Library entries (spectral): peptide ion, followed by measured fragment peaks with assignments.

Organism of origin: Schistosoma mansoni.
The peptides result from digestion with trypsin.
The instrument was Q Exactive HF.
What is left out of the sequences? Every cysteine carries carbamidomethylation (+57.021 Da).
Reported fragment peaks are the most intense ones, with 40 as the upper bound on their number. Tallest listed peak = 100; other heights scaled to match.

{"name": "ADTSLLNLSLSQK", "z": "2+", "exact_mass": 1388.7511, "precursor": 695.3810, "MZ": [147.1123, 155.0815, 171.0759, 173.0918, 187.0705, 199.1800, 201.0869, 203.1027, 260.1963, 284.1241, 288.1184, 289.0957, 292.1283, 353.1811, 357.1389, 362.2030, 375.2236, 395.6101, 395.6449, 475.2881, 562.3163, 601.3932, 675.4025, 690.3533, 716.2660, 729.4512, 747.1940, 789.4459, 803.4426, 820.7562, 826.4089, 840.4829, 857.5043, 893.3988, 902.5289, 1015.6129, 1020.5707, 1043.8049, 1090.5900, 1102.6406], "relInt": [40, 8, 8, 36, 12, 19, 36, 10, 50, 8, 8, 15, 23, 13, 9, 34, 16, 17, 51, 10, 25, 39, 27, 23, 11, 29, 8, 94, 9, 9, 15, 26, 13, 19, 100, 22, 49, 12, 12, 13], "ann": ["y1", "", "", "", "b2", "", "", "", "", "", "b3", "", "", "", "b4-H2O", "y3", "", "", "", "y4", "y5", "", "y6", "", "", "", "", "y7", "", "", "", "", "", "", "y8", "y9", "", "", "", "y10"]}
Reliability: very high

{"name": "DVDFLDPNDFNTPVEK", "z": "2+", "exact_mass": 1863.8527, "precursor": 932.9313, "MZ": [187.1074, 215.1021, 233.1650, 235.1073, 258.1443, 263.1019, 276.1546, 326.1706, 327.1288, 330.1286, 376.1857, 392.2584, 392.2993, 398.1922, 449.2032, 472.2755, 474.1979, 477.1981, 491.2135, 567.2974, 571.2140, 573.3240, 588.2420, 671.2765, 672.2681, 687.3666, 834.4363, 949.4579, 961.9697, 978.7987, 1063.5043, 1066.8097, 1142.5435, 1143.5223, 1149.5300, 1160.5544, 1275.5839, 1569.0591, 1569.3127, 1825.2904], "relInt": [33, 21, 6, 23, 7, 17, 7, 8, 5, 58, 9, 9, 8, 3, 10, 34, 3, 12, 12, 3, 3, 12, 4, 8, 3, 7, 7, 9, 3, 3, 4, 3, 4, 4, 3, 100, 24, 30, 15, 4], "ann": ["a2", "b2", "", "int. DF-CO", "y2-H2O", "int. DF", "y2", "int. LDP", "int. DPN", "b3", "int. DFL", "", "", "", "a4", "y4", "int. PNDF", "b4", "int. DFLD", "", "", "y5", "int. PNDFN", "", "", "y6", "y7", "y8", "", "", "y9", "", "y10-H2O", "y10-NH3", "", "y10", "y11", "", "", ""]}
Reliability: very high

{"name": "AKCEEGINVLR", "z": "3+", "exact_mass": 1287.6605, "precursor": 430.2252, "MZ": [98.9844, 101.0713, 102.0551, 110.0714, 129.1021, 141.1021, 147.1125, 158.0924, 173.1283, 175.1186, 179.0482, 183.1124, 186.1233, 200.1390, 201.1233, 214.1185, 229.1179, 244.1650, 271.1758, 276.1010, 285.2274, 288.2024, 290.0801, 311.2180, 345.2123, 359.0286, 387.2698, 419.1223, 457.2510, 476.1442, 484.2862, 501.3126, 512.2812, 516.3134, 630.3560, 657.2650, 675.2748, 719.0477, 728.3524, 745.3807], "relInt": [12, 4, 6, 6, 19, 4, 6, 4, 5, 31, 3, 5, 7, 4, 5, 5, 3, 8, 7, 5, 6, 29, 6, 3, 3, 5, 24, 5, 4, 4, 12, 54, 6, 15, 31, 3, 9, 18, 15, 100], "ann": ["", "", "immonium E", "", "", "", "", "y1-NH3", "", "y1", "", "b2-NH3", "", "b2", "", "", "", "", "y2-NH3", "", "", "y2", "", "", "", "", "y3", "int. CEE", "", "int. CEEG", "y4-NH3", "y4", "", "", "", "b6-H2O", "b6", "", "", ""]}
Reliability: very high

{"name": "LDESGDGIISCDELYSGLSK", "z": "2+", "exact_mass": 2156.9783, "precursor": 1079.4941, "MZ": [229.1180, 234.1440, 245.0758, 332.1079, 343.1602, 358.1599, 384.1872, 392.5937, 392.6300, 393.7028, 402.1977, 404.2497, 412.1813, 428.1391, 430.1936, 447.3610, 451.2271, 491.2814, 562.3502, 570.0304, 605.2217, 654.3473, 656.2516, 674.2644, 775.3303, 894.3303, 913.3262, 1011.4977, 1025.4110, 1171.5234, 1241.5544, 1258.5601, 1260.5758, 1371.6451, 1541.7460, 1570.5177, 1570.6931, 1597.8263, 1713.8004, 1888.5110], "relInt": [9, 16, 5, 5, 3, 5, 3, 6, 15, 4, 3, 20, 5, 5, 5, 3, 4, 35, 4, 4, 4, 30, 6, 6, 5, 5, 4, 7, 4, 11, 6, 100, 6, 83, 11, 61, 9, 9, 6, 7], "ann": ["b2", "y2", "int. DE", "int. DES", "int. GDGI", "b3", "", "", "", "", "", "y4", "", "", "", "", "", "y5", "", "", "", "y6", "b7-H2O", "b7", "", "", "", "y9", "", "y10", "", "y11", "", "y12", "y14", "", "", "", "y16", ""]}
Reliability: very high